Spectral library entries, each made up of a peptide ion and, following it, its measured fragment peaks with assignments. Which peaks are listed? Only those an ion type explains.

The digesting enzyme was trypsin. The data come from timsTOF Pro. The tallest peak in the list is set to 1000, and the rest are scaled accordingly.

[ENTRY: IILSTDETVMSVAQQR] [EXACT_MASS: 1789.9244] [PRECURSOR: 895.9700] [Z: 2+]
m/z & RA & annotation \\
819.411 & 1000 & y7 \\
688.374 & 722 & y6 \\
1790.925 & 584 & parent \\
502.271 & 555 & y4 \\
918.478 & 478 & y8 \\
1564.761 & 463 & y14 \\
1019.527 & 431 & y9 \\
1364.644 & 327 & y12 \\
1263.602 & 286 & y11 \\
1451.675 & 268 & y13 \\
1546.756 & 264 & y14-H2O \\
954.513 & 234 & b9-H2O \\
601.340 & 228 & y5 \\
431.236 & 224 & y3 \\
855.445 & 203 & b8-H2O \\
873.458 & 162 & b8 \\
1148.572 & 150 & y10 \\
340.261 & 126 & b3 \\
772.409 & 125 & b7 \\
1103.554 & 101 & b10 \\
972.526 & 92 & b9 \\
427.287 & 90 & b4 \\
643.364 & 86 & b6 \\
773.876 & 86 & y14-H2O++ \\
1434.667 & 84 & y13-H2O M+1 \\
744.413 & 80 & a7 \\
1433.661 & 68 & y13-H2O \\
839.424 & 67 & y15++ \\
1347.620 & 65 & y12-NH3 \\
726.338 & 63 & y13++ \\
Confidence: 99%

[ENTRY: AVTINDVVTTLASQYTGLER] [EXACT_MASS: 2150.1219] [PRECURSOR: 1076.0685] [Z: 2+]
m/z & RA & annotation \\
2151.117 & 1000 & parent \\
1024.504 & 931 & y9 \\
953.464 & 770 & y8 \\
713.379 & 447 & b7 \\
1339.687 & 395 & y12 \\
575.310 & 375 & y5 \\
866.433 & 346 & y7 \\
695.371 & 323 & b7-H2O \\
738.375 & 315 & y6 \\
1438.752 & 291 & y13 \\
614.313 & 286 & b6 \\
812.450 & 271 & b8 \\
1238.638 & 248 & y11 \\
696.359 & 228 & b7-NH3 \\
1879.969 & 212 & y17 \\
596.302 & 204 & b6-H2O \\
1137.585 & 199 & y10 \\
997.523 & 192 & b10-NH3 \\
794.435 & 165 & b8-H2O \\
685.385 & 152 & a7 \\
913.495 & 142 & b9 \\
272.158 & 126 & b3 \\
996.530 & 123 & b10-H2O \\
1109.617 & 102 & b11-H2O \\
329.179 & 97 & int TIN \\
474.262 & 95 & y4 \\
597.285 & 88 & b6-NH3 \\
428.212 & 70 & int NDVV \\
895.473 & 65 & b9-H2O \\
417.241 & 62 & y3 \\
367.231 & 59 & b4-H2O \\
1014.547 & 48 & b10 \\
1127.623 & 47 & b11 \\
215.136 & 46 & int TI \\
304.159 & 45 & y2 \\
Confidence: 99%

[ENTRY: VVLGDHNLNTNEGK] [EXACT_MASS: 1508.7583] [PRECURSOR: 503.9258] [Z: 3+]
m/z & RA & annotation \\
656.320 & 1000 & y12++ \\
548.267 & 626 & y5 \\
424.158 & 558 & int GDHN \\
599.774 & 531 & y11++ \\
889.437 & 531 & y8 \\
705.841 & 415 & y13++ \\
775.392 & 344 & y7 \\
333.173 & 342 & y3 \\
447.220 & 249 & y4 \\
697.342 & 225 & y13-NH3++ \\
662.316 & 190 & y6 \\
423.199 & 163 & int LGDH \\
645.283 & 144 & y6-NH3 \\
Confidence: 99%

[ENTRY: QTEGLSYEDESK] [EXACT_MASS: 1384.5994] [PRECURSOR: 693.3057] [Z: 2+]
m/z & RA & annotation \\
857.350 & 1000 & y7 \\
770.317 & 361 & y6 \\
399.152 & 298 & b4-NH3 \\
1156.495 & 234 & y10 \\
1028.462 & 183 & y9 M+1 \\
607.255 & 182 & y5 \\
478.214 & 161 & y4 \\
1027.457 & 149 & y9 \\
970.432 & 114 & y8 \\
761.343 & 87 & b7-H2O \\
1257.555 & 57 & y11 \\
512.234 & 54 & b5-NH3 \\
234.141 & 54 & y2 \\
839.332 & 49 & y7-H2O \\
890.386 & 45 & b8-H2O \\
359.153 & 45 & b3 \\
1138.492 & 42 & y10-H2O \\
416.176 & 38 & b4 \\
511.249 & 38 & b5-H2O \\
342.130 & 37 & b3-NH3 \\
589.243 & 36 & y5-H2O \\
1134.458 & 35 & b10-H2O \\
752.311 & 29 & y6-H2O \\
364.185 & 28 & int LSY \\
Confidence: 99%